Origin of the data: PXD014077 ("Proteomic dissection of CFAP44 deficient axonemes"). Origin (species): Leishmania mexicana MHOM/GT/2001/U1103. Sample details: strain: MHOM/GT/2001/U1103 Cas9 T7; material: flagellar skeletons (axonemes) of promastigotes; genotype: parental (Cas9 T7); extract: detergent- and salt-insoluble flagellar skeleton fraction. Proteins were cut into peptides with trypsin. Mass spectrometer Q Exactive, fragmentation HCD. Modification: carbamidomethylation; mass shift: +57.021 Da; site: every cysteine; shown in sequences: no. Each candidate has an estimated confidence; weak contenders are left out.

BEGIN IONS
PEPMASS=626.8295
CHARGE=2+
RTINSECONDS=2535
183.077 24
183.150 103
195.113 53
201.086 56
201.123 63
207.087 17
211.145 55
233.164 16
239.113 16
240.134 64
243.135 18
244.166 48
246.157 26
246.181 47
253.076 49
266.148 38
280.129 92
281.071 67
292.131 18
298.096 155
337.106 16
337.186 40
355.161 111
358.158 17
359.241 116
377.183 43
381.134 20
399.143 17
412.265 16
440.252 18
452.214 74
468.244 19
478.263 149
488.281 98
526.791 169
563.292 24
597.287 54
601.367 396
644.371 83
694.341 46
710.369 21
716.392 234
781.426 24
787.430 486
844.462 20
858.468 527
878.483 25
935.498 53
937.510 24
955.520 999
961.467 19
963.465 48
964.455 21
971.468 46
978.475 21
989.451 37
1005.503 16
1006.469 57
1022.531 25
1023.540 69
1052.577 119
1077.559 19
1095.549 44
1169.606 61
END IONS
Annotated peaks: 183.08 (b2-H2O), 195.11 (int PP), 201.09 (b2), 240.13 (int PAA), 243.14 (int LE), 246.16 (y2), 266.15 (int APP), 280.13 (b3-H2O), 337.19 (int APPA), 355.16 (int PAAD), 358.16 (int DLE), 359.24 (y3), 377.18 (b4-H2O), 452.21 (int PPAAD), 468.24 (int PAADL), 478.26 (y9^2), 488.28 (y4), 526.79 (y10^2), 597.29 (int PAADLE), 601.37 (y5), 716.39 (y6), 787.43 (y7), 858.47 (y8), 937.51 (y9-H2O), 955.52 (y9), 1052.58 (y10)
Best hit: EAPPAADLELAR - very strong, 99%
Modifications: none | Monoisotopic mass: 1251.6459 Da | Matched intensity: 73% | Bond coverage: 9 of 11 | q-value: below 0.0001 | From protein: Cilia- and flagella-associated protein 206 (LMXM_36_6030, E9AU38) | Taxon: Leishmania mexicana